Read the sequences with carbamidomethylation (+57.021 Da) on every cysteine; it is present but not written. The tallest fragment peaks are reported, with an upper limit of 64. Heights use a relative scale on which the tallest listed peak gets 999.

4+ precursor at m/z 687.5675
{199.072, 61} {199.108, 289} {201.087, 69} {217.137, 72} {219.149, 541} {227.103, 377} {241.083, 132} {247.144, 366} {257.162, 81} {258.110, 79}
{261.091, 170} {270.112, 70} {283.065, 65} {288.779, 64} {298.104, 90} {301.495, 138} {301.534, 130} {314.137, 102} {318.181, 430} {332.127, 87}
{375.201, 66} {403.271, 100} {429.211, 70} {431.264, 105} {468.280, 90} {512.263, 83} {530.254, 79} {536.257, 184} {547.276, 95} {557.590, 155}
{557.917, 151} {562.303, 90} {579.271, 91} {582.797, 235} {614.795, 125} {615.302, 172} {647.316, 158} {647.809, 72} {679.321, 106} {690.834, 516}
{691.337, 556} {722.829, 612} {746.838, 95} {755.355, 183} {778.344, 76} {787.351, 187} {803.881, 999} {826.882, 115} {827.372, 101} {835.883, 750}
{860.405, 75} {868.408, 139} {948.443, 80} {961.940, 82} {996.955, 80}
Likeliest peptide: FVALMEAGEEPESEAAM(ox)AAAEEHRR, 99%
Theoretical neutral mass: 2746.2327 Da
Mass error: +3.0 ppm
Share of listed intensity explained: 80%
Bond coverage: 13 of 24
Measured neutral mass: 2746.241 Da
Order not fixed by the main ion series: F1-V2, A7-E9, A16-E22, H23-R25
Ions assigned:
199.108  internal EP-CO
201.087  internal EA
219.149  a2+
227.103  internal EP
247.144  b2+
258.110  internal EAG
261.091  internal ME
314.137  internal PES
318.181  b3+
332.127  internal MEA
403.271  a4+
431.264  b4+
468.280  y3+
547.276  y10-CH4SO++
557.590  y15+++
562.303  b5+
579.271  y10++
582.797  y11-CH4SO++
614.795  y11++
615.302  y11++ M+1
647.316  y12-CH4SO++
679.321  y12++
690.834  y13-CH4SO++
691.337  b6+
722.829  y13++
755.355  y14-CH4SO++
778.344  y14-H2O++
787.351  y14++
803.881  y15-CH4SO++
826.882  y15-H2O++
827.372  y15-NH3++
835.883  y15++
948.443  b9+

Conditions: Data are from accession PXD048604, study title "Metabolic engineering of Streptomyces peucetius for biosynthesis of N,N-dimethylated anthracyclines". The sample comes from Streptomyces peucetius subsp. caesius. Cleavage enzyme: trypsin. Spectra were recorded on Q Exactive HF using HCD fragmentation.